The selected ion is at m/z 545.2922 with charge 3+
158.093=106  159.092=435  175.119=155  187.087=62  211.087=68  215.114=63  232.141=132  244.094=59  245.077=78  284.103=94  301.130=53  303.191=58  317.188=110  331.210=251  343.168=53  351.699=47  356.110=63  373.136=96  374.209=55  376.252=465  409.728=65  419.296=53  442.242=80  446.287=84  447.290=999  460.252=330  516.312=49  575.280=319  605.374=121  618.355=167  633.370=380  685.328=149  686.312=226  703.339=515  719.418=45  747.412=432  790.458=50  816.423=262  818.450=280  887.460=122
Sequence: [+304.2071]-AAWNALQDEVGR
Chance of being right: 99%
Formula: C65[13C]7H113N19[15N]2O22 | Calculated monoisotopic mass: 1632.8545 Da | Error: +0.2 ppm | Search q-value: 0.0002 | Protein match: Optic atrophy 3 protein homolog (Opa3, Q505D7) | Protein's organism: Mus musculus | Measured neutral mass: 1632.855 Da
Marked peaks:
447.290: b2
703.339: y6
376.252: b1
159.092: imm(W)
747.412: b4
633.370: b3
460.252: y4
575.280: y5
818.450: b5
816.423: y7
331.210: y3
686.312: y6-NH3
175.119: y1
685.328: y6-H2O
232.141: y2
887.460: y8
605.374: a3
158.093: y1-NH3
373.136: int. QDE
442.242: y4-H2O
245.077: int. DE
215.114: y2-NH3
244.094: int. QD
301.130: int. WN
419.296: a2
343.168: y6-H2O++
790.458: a5
719.418: a4

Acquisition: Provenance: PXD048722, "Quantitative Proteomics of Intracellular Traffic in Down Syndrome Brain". Organism(s): Mus musculus. Sample details: strain: Ts65Dn x B6C3F1 offspring; material: cerebral cortex synaptic fraction; extract: Triton-insoluble synaptic fraction. The enzyme used for digestion was trypsin. MS instrument: Orbitrap Fusion.